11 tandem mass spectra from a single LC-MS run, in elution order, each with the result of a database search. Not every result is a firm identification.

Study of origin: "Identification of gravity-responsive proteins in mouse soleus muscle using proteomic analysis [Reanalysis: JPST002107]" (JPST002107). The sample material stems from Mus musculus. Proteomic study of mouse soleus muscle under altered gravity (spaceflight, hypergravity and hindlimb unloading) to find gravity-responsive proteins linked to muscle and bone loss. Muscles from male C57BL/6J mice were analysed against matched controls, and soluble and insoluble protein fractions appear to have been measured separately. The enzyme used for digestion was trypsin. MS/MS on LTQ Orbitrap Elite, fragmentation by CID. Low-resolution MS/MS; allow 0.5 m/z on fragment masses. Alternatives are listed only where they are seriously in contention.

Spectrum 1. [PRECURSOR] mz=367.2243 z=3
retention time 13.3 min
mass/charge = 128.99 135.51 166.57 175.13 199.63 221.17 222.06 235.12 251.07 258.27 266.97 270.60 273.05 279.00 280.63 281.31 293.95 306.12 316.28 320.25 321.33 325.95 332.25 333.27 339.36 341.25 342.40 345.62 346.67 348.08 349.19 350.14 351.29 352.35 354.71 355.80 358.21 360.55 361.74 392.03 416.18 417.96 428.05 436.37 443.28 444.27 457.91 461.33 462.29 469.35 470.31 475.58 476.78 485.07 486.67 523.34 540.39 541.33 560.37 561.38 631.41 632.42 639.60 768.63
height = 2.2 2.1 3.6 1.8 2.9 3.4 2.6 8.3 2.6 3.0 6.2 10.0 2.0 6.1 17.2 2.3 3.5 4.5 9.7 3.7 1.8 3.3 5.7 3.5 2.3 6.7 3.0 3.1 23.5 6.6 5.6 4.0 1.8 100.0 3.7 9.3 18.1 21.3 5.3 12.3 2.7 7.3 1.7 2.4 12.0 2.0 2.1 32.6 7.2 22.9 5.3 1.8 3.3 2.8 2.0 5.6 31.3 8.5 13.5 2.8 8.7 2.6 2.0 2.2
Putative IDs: {"RIAQAVEK(+57.02)K": "70%"}
Peak labels: 461.33 = y3, 540.39 = b5, 469.35 = b4, 280.63 = y4++, 560.37 = y4, 443.28 = y3-H2O, 270.60 = b5++, 316.28 = y5++, 631.41 = y5, 541.33 = b5 iso1, 235.12 = b4++, 462.29 = y3 iso1, 341.25 = b3, 332.25 = y2, 470.31 = b4 iso1, 320.25 = b6++, 561.38 = y4 iso1, 632.42 = y5 iso1

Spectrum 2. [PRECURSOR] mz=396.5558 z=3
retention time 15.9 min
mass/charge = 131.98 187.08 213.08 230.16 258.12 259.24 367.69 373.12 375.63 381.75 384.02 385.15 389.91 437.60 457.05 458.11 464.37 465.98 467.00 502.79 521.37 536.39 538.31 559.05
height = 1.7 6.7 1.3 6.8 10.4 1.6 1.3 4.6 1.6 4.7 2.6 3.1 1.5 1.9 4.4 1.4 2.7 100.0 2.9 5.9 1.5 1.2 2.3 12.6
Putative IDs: {"AWGGK(+57.02)KENLK": "30%", "AWGGKK(+57.02)ENLK": "30%", "AWGGKKE(+57.02)NLK": "10%"}
Peak labels under the best match: 465.98 = y8++, 559.05 = y9++, 258.12 = b2, 230.16 = a2, 373.12 = y9+++

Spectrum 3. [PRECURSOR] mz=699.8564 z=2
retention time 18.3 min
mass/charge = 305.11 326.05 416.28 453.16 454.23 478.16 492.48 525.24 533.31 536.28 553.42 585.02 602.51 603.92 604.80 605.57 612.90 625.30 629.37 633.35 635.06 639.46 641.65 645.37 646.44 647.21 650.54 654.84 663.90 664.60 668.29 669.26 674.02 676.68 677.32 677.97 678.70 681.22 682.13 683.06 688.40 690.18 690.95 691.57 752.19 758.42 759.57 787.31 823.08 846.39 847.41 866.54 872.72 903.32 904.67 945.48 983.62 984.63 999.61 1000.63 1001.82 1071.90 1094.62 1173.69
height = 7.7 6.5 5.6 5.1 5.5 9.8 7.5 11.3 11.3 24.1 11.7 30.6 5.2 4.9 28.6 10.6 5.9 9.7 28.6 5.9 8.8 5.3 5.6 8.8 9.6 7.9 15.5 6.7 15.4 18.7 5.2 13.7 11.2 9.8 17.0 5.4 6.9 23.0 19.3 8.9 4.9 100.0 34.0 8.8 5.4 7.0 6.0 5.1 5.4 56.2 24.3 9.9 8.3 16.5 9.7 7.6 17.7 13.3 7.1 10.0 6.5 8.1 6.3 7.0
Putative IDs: {"VMK(+57.02)HPTDLDASK": "50%", "(+57.02)-VMKHPTDLDASK": "15%"}
Peak labels under the best match: 846.39 = y8, 585.02 = y10++, 847.41 = y8 iso1, 536.28 = b4-NH3, 983.62 = y9, 650.54 = b5, 984.63 = y9 iso1, 553.42 = b4, 533.31 = y5, 866.54 = b7, 305.11 = y3, 492.48 = y9++, 1094.62 = b9, 633.35 = b5-NH3, 416.28 = b3

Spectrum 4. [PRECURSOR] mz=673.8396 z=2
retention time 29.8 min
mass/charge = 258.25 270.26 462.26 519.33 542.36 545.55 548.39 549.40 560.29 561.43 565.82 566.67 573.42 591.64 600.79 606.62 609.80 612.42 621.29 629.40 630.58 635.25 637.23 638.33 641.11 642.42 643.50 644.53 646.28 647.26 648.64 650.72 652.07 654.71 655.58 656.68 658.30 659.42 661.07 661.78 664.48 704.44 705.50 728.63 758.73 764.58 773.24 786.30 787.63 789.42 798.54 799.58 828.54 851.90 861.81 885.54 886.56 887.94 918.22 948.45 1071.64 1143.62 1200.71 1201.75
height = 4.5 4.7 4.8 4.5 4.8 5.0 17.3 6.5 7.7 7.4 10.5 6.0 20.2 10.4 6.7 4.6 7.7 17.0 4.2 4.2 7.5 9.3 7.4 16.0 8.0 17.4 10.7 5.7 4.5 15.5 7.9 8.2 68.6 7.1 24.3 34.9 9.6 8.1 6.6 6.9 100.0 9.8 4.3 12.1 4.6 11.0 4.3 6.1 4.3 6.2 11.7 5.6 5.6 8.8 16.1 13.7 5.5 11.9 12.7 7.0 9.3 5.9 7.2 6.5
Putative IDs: no reliable match

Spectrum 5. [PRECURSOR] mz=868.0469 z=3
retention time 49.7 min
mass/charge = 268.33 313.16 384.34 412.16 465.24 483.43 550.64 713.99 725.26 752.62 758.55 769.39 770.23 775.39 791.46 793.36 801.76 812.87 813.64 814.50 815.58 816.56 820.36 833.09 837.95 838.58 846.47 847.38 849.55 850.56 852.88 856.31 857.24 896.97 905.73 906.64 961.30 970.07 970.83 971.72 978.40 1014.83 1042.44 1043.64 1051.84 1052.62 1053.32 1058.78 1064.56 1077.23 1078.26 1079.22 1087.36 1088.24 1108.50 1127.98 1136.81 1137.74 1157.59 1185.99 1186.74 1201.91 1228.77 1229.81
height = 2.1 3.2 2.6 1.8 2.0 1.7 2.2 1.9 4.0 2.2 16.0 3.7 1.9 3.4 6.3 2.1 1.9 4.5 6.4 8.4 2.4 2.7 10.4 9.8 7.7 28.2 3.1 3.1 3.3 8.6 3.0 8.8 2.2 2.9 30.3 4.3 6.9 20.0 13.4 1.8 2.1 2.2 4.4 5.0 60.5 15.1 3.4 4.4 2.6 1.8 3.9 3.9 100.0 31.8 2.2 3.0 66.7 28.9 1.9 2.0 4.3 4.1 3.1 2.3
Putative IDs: {"GSSVVAYEGQSWH(+57.02)DYC(+57.02)FHC(+57.02)KK": "60%"}
Peak labels: 1087.36 = y16++, 1136.81 = y17++, 1051.84 = y15++, 905.73 = y13++, 970.07 = y14++, 820.36 = y19+++, 850.56 = b9, 812.87 = y11++, 1042.44 = y7, 769.39 = y10++, 775.39 = b8-H2O, 313.16 = b4-H2O, 1228.77 = b20++, 978.40 = b10, 793.36 = b8, 1185.99 = y18++

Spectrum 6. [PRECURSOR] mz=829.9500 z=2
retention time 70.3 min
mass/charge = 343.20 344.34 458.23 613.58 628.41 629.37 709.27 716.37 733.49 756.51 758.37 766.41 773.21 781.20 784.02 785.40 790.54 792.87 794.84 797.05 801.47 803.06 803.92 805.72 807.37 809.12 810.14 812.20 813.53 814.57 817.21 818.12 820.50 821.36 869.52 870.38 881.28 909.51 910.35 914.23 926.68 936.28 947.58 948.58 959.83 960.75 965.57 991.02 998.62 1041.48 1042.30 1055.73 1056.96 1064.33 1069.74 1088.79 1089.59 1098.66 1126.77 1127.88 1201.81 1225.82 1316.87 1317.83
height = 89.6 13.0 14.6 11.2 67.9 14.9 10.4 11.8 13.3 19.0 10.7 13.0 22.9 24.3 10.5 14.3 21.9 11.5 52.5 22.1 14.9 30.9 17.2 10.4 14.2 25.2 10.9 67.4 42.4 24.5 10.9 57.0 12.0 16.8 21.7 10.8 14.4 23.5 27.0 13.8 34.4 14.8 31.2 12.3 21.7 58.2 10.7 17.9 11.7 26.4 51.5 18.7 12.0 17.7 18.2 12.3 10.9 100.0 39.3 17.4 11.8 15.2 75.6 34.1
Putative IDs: {"ANTFVAELK(+57.02)GLDPAR": "70%"}
Peak labels: 343.20 = y3, 1316.87 = b12, 628.41 = y6, 794.84 = y14++, 813.53 = y7, 1126.77 = y10, 926.68 = y8, 1317.83 = b12 iso1, 814.57 = y7 iso1, 1055.73 = y9, 1127.88 = y10 iso1, 1225.82 = y11, 629.37 = y6 iso1, 458.23 = y4, 733.49 = b7, 1088.79 = b10, 716.37 = b7-NH3, 1201.81 = b11, 613.58 = y11++

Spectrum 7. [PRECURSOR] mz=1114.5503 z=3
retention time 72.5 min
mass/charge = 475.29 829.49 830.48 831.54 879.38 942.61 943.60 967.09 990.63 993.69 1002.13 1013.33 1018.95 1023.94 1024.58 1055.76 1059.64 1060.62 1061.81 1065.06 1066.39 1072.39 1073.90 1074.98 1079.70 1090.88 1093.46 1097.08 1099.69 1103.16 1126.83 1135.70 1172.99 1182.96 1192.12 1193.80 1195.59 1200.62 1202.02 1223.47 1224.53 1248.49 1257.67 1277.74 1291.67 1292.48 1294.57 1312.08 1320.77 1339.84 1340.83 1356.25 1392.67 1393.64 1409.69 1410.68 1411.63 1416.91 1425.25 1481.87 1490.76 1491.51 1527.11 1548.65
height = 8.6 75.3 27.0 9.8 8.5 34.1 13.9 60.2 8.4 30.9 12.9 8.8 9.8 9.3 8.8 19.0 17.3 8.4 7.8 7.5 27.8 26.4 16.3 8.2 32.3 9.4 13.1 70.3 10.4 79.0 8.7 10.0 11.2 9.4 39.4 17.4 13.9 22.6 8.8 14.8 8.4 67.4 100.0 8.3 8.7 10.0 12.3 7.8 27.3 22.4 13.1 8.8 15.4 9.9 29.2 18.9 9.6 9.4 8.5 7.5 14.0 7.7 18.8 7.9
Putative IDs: none found

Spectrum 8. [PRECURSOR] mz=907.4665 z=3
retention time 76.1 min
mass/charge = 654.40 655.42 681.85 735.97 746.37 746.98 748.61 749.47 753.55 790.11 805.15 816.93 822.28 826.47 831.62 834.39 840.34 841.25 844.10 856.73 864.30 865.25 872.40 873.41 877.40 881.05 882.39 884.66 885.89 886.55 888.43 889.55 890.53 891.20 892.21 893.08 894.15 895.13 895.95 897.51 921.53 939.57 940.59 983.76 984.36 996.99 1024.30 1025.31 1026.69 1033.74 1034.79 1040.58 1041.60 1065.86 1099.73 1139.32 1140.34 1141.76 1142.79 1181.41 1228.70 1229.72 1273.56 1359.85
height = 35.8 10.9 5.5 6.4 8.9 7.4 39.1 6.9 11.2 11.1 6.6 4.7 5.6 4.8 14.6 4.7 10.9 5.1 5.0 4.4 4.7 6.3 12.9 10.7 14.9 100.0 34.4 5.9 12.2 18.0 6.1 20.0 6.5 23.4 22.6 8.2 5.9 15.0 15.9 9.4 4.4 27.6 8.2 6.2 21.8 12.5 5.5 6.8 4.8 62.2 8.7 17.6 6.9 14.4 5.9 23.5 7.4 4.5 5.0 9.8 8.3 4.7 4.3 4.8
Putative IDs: {"KTFSHELSDFGLESTTGEVPVVAIR picked at isotope +1": "45%"}
Peak labels: 1033.74 = b19++, 654.40 = y6, 882.39 = y8, 939.57 = y9, 891.20 = b16++, 984.36 = b18++, 886.55 = y17-H2O++, 1040.58 = y10, 895.95 = y17++, 831.62 = b15-H2O++, 753.55 = y7, 790.11 = b14++, 655.42 = y6 iso1, 840.34 = b15++, 1181.41 = b22++, 746.37 = b13++, 1228.70 = y12, 940.59 = y9 iso1, 1041.60 = y10 iso1, 735.97 = y14++, 681.85 = b12++, 826.47 = b7-NH3, 1229.72 = y12 iso1, 1141.76 = y11, 921.53 = y9-H2O

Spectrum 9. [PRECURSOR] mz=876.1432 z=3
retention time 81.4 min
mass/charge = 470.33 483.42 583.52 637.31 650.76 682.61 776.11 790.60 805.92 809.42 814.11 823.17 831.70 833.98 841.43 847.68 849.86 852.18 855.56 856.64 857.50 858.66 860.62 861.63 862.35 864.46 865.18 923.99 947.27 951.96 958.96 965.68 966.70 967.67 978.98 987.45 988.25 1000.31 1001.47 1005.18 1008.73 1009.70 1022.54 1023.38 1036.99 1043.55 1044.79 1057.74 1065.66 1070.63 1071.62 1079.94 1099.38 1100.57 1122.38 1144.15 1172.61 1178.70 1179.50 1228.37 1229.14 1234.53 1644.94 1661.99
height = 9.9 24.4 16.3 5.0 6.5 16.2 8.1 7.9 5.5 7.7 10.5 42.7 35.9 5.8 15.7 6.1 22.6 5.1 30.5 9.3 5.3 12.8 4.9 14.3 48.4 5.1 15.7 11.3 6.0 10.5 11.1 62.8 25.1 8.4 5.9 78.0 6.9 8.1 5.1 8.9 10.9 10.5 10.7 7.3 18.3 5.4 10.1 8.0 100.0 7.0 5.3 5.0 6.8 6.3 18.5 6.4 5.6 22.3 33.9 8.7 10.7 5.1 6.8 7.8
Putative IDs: {"K(+43.01)VNLGVGAYRTDESQPWVLPVVR": "30%", "(+43.01)-KVNLGVGAYRTDESQPWVLPVVR": "10%"}
Peak labels under the best match: 987.45 = y17++, 965.68 = y8, 831.70 = b15++, 966.70 = y8 iso1, 1178.70 = y21++, 1036.99 = y18++, 583.52 = y5, 682.61 = y6, 841.43 = y14++, 958.96 = y16++, 1022.54 = b18++, 470.33 = y4, 1228.37 = y22++, 1661.99 = b15, 1644.94 = b15-NH3

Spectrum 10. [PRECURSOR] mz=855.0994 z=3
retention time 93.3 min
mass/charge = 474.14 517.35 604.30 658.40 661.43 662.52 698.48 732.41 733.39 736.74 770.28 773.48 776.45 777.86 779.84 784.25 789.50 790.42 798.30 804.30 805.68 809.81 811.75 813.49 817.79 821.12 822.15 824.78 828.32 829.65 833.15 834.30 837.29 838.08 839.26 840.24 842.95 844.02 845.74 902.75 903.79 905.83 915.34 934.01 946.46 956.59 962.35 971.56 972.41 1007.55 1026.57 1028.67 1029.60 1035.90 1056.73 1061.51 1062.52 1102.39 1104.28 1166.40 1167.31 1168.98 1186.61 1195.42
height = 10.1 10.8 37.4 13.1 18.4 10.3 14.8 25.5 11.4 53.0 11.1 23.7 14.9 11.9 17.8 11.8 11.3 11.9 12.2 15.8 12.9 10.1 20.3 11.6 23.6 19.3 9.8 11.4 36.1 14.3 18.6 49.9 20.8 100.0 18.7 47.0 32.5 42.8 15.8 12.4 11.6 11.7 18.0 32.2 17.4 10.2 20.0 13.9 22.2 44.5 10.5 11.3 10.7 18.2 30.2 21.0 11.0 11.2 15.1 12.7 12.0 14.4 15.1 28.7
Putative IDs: {"LNEH(+57.02)FLNTTDFLDTIKSNLDR": "35%", "LNEHFLNTTD(+57.02)FLDTIKSNLDR": "20%", "(+57.02)-LNEHFLNTTDFLDTIKSNLDR": "10%", "LNE(+57.02)HFLNTTDFLDTIKSNLDR": "5%"}
Peak labels under the best match: 736.74 = y18+++, 604.30 = y5, 1195.42 = b20++, 732.41 = y6, 1061.51 = y9, 661.43 = y11++, 946.46 = y8, 1104.28 = y18++, 698.48 = b5, 733.39 = y6 iso1, 1062.52 = y9 iso1, 517.35 = y4, 1026.57 = b8

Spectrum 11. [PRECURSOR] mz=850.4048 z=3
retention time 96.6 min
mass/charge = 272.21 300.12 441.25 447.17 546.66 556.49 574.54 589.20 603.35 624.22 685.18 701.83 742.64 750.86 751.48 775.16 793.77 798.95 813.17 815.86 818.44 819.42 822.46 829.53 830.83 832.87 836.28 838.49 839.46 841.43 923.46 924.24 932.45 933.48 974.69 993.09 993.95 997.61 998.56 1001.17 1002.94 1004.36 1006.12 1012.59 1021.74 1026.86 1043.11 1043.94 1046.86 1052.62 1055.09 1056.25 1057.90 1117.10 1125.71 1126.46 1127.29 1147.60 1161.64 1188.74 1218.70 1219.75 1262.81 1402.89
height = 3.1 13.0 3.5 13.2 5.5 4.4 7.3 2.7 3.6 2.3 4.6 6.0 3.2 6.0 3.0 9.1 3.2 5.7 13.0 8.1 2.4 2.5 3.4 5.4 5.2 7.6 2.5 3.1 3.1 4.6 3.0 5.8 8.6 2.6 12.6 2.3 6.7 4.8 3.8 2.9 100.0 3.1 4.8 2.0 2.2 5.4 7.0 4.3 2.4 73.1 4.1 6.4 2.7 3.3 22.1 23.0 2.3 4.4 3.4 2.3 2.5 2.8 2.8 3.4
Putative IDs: unidentified